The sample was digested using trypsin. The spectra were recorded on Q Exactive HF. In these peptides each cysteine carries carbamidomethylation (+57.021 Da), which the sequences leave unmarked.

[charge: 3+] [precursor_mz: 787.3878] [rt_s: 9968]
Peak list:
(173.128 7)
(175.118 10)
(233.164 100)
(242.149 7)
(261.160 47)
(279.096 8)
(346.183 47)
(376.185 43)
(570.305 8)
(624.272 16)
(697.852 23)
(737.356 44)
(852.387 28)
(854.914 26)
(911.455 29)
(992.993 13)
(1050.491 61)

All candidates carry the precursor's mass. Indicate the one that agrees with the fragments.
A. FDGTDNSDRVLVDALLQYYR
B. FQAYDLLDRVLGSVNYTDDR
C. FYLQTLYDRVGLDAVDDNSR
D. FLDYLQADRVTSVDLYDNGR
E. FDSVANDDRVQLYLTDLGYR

Chosen: D (FLDYLQADRVTSVDLYDNGR). Matching the b and y ions to the spectrum gives 1 for A, 2 for B, 2 for C, 12 for D and 1 for E.

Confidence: 0.99
Fragment ions: y1 = 175.118; a2 = 233.164; int(LQ) = 242.149; b2 = 261.160; int(DY) = 279.096; y3 = 346.183; b3 = 376.185; y5 = 624.272; y12^2 = 697.852; y6 = 737.356; y7 = 852.387; y15^2 = 854.914; y16^2 = 911.455; y17^2 = 992.993; y18^2 = 1050.491